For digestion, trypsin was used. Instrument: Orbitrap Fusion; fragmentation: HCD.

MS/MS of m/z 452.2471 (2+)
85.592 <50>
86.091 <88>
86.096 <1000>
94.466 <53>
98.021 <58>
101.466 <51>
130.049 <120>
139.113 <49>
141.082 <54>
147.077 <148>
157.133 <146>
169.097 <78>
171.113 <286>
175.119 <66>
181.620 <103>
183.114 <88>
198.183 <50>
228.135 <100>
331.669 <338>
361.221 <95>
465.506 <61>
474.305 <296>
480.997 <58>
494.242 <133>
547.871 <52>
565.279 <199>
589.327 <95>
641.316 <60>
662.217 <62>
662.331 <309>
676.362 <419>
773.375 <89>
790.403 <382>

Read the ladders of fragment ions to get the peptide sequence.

Precursor m/z 452.2471, charge 2+, neutral mass 902.480 Da.

y ladder as read from the C-terminus, with water plus a proton (19.018) as the base:
y1 175.119: +156.101 = R
y3 361.221: +186.102 = a gap that could be S + V
y4 474.305: +113.084 = L/I
y5 589.327: +115.022 = D
y6 676.362: +87.035 = S
y7 790.403: +114.041 = N
Difference between MH+ and the last y ion: 113.08 = L/I

Putting the steps together: LNSDL[186.102]R. This is not a full sequence. Mass does not tell L from I, so L stands for either.

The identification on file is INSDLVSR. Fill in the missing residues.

The gap of 186.102 is VS, calculated 186.100.
The whole peptide comes to 902.482 Da, against 902.480 measured.

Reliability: near certain, 99%
Matched peaks:
- 175.119: y(1)
- 361.221: y(3)
- 474.305: y(4)
- 589.327: y(5)
- 676.362: y(6)
- 790.403: y(7)
- 228.135: b(2)
- 773.375: y(7)-17
- 86.096: immonium L/I